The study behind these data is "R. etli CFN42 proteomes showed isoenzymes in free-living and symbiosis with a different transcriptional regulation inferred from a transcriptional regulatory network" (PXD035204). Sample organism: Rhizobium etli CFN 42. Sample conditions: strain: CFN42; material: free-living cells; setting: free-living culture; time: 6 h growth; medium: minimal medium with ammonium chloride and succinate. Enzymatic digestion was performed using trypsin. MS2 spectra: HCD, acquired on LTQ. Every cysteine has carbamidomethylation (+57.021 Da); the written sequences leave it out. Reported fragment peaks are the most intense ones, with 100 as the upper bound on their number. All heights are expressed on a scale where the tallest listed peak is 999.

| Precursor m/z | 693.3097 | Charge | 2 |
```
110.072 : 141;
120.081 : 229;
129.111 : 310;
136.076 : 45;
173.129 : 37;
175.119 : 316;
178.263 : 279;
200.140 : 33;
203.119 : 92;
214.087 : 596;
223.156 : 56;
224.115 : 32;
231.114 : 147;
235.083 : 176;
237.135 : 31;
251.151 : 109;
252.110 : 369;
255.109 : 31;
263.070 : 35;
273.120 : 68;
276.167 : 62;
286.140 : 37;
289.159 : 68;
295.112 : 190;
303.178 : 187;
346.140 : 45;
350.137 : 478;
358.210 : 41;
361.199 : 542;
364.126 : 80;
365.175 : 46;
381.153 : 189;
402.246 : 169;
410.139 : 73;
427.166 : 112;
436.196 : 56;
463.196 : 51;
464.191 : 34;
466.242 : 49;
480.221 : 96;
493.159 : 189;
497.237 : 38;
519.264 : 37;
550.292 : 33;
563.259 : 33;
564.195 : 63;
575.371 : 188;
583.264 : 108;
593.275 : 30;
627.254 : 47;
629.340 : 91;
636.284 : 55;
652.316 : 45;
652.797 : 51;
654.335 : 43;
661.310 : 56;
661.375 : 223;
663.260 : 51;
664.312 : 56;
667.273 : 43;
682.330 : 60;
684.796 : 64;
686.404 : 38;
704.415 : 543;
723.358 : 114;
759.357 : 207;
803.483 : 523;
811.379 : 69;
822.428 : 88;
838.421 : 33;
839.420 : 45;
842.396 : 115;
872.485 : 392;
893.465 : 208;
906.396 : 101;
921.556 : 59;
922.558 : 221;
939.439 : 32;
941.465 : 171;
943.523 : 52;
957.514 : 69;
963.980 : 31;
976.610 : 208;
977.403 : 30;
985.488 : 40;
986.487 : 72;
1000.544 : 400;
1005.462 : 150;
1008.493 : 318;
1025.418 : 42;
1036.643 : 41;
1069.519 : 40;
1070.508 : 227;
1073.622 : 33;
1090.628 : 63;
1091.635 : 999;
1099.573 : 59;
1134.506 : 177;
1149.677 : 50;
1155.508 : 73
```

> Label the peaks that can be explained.
* 110.072 = imm. H
* 175.119 = y1
* 224.115 = a2
* 235.083 = b2-NH3
* 252.110 = b2
* 361.199 = y2
* 364.126 = b3-NH3
* 381.153 = b3
* 463.196 = b4-NH3
* 480.221 = b4
* 563.259 = b5-CH4SO
* 627.254 = b5
* 636.284 = y9^2
* 661.310 = precursor-CH4SO^2
* 684.796 = precursor-NH3^2
* 759.357 = y5
* 842.396 = y6-CH4SO
* 906.396 = y6
* 941.465 = y7-CH4SO
* 1005.462 = y7
* 1025.418 = b8
* 1070.508 = y8-CH4SO
* 1134.506 = y8

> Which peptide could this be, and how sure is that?
NHEVM[+15.9949]PWDWR
Match confidence: near certain

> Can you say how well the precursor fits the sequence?
The m/z calculates to 693.3064, so the error is +4.8 ppm.

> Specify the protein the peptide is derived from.
Peptidyl-dipeptidase Dcp protein (dcp, Q2K3C4), residues 332 to 341.

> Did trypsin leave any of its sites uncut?
None present.

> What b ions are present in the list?
b2, b3, b4, b5 and b8.